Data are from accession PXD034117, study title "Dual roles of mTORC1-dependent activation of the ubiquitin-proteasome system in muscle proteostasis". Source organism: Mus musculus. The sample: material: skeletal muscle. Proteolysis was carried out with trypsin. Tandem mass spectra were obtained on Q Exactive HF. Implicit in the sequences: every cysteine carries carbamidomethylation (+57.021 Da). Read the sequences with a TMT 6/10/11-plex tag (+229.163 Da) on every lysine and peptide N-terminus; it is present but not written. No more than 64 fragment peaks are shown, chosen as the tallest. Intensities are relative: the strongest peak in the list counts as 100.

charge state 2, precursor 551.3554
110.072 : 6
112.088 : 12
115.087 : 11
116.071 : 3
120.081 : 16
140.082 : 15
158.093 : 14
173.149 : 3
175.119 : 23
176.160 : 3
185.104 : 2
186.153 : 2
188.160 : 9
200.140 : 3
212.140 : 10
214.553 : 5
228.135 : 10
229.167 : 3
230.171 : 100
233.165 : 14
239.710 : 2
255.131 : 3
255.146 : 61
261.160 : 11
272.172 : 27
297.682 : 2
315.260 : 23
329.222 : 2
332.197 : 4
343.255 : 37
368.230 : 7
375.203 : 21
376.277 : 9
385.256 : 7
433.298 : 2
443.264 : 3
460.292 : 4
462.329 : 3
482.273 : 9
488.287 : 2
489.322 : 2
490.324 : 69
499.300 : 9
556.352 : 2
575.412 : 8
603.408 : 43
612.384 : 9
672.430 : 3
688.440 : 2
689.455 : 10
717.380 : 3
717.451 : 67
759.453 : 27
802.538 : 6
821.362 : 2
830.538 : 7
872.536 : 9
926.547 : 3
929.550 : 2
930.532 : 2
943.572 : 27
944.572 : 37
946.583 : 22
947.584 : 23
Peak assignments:
- Imm-R-NH3, 112.088
- Imm-F, 120.081
- y1-NH3, 158.093
- y1, 175.119
- int IN-CO, 200.140
- int IN, 228.135
- intact tag, 230.171
- int FI-CO, 233.165
- y2-NH3, 255.146
- int FI, 261.160
- y2, 272.172
- a1, 315.260
- b1, 343.255
- y3-NH3, 368.230
- int FIN, 375.203
- y3, 385.256
- a2, 462.329
- y4-NH3, 482.273
- int FINL, 488.287
- b2, 490.324
- y4, 499.300
- a3, 575.412
- b3, 603.408
- y5, 612.384
- a4, 689.455
- b4, 717.451
- y6, 759.453
- a5, 802.538
- b5, 830.538
Shortlist: {"IFINLPR": "firm, 99%"}
Error: +4.8 ppm; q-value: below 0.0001; Measured neutral mass: 1100.696 Da